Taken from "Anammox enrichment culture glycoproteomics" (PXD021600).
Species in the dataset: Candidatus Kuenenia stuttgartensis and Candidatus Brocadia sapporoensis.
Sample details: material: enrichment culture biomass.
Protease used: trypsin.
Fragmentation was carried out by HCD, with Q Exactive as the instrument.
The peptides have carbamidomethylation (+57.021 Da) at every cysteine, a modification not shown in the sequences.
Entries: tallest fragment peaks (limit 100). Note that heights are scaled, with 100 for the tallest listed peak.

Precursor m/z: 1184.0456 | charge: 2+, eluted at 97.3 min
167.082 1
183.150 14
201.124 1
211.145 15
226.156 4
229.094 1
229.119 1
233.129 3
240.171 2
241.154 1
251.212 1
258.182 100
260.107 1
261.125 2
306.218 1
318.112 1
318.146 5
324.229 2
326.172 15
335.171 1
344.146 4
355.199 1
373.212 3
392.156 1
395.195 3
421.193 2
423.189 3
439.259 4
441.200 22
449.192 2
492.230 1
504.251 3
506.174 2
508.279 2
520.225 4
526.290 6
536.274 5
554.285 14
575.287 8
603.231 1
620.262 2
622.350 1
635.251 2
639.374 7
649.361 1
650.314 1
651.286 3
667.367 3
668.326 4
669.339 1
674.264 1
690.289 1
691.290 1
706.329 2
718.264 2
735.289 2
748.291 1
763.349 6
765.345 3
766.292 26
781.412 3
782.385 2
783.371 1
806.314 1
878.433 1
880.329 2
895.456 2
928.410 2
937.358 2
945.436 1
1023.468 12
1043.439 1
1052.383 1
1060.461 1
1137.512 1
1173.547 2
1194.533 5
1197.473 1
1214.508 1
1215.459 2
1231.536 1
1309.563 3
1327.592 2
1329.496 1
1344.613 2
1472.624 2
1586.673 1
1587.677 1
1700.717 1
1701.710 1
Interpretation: not identified